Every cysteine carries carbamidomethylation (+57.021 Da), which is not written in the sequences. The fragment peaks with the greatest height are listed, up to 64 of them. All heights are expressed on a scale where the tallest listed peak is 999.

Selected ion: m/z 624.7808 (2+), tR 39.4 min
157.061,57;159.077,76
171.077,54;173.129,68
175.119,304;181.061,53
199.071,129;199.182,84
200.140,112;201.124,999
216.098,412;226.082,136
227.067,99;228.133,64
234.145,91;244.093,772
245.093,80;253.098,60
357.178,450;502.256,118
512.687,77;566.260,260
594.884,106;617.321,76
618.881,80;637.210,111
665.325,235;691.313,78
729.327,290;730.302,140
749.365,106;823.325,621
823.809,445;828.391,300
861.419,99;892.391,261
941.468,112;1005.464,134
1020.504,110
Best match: NELYYGQM[Oxidation]SK, confident
Modifications: oxidation on M8 | Monoisotopic mass: 1247.5492 Da | Intensity explained: 44% | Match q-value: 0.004 | Residues whose order the peaks leave open: N1-E2, G6-M8, S9-K10
Fragment annotation:
234.15: y2
566.26: y5
729.33: y6
892.39: y7
1005.46: y8
244.09: b2
357.18: b3
665.33: y6-CH4SO
828.39: y7-CH4SO
226.08: b2-H2O
227.07: b2-NH3
216.10: a2

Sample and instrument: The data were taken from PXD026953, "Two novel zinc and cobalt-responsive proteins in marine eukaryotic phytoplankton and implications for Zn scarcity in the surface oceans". Conditions of this sample: organism: Thalassiosira pseudonana; strain: CCMP1335; material: whole cells; treatment: cobalt added (no zinc); time: log phase; medium: EDTA-buffered trace metal seawater medium. The proteins underwent trypsin digestion. Spectra were acquired on Q Exactive.